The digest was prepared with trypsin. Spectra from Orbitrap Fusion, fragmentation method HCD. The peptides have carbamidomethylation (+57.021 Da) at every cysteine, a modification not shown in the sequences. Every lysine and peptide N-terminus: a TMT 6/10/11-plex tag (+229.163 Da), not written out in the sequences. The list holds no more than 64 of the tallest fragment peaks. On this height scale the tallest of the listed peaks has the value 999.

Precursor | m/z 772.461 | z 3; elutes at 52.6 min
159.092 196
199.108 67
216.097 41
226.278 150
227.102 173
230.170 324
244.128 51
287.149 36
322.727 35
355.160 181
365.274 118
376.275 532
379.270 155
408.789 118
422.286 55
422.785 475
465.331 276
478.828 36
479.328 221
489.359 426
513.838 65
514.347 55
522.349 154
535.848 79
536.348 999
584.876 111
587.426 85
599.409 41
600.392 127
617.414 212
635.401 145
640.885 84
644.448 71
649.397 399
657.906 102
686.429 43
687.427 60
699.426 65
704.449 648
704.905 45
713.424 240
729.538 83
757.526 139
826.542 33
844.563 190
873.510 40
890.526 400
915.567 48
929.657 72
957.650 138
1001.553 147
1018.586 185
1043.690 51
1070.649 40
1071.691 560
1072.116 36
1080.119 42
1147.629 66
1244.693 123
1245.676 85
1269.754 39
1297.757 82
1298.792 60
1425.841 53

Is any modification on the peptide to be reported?
No reportable modification.

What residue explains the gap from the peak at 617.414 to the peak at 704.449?
A residue mass of 87.032, that of serine (S), matches the observed gap of 87.035.

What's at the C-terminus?
Lysine (K).

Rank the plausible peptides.
KGISLNPEQWSQLK 99%

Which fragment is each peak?
159.092 Imm-W | 199.108 PE-CO internal | 216.097 SQ internal | 227.102 PE internal | 230.170 tag ion | 322.727 b2^2+ | 355.160 PEQ internal | 376.275 y1 | 379.270 b3^2+ | 422.785 b4^2+ | 479.328 b5^2+ | 489.359 y2 | 536.348 b6^2+ | 584.876 b7^2+ | 587.426 b1 | 599.409 y3-H2O | 600.392 y3-NH3 | 617.414 y3 | 640.885 b8-NH3^2+ | 644.448 b2 | 649.397 b8^2+ | 687.427 y4-NH3 | 704.449 y4 | 713.424 b9^2+ | 729.538 a3 | 757.526 b3 | 844.563 b4 | 890.526 y5 | 929.657 a5 | 957.650 b5 | 1001.553 y6-NH3 | 1018.586 y6 | 1043.690 a6 | 1071.691 b6 | 1147.629 y7 | 1425.841 b9

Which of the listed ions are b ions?
b1, b2, b3, b4, b5, b6, b7, b8 and b9.

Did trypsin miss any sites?
It contains 1, located after K1.

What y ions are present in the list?
y1, y2, y3, y4, y5, y6 and y7.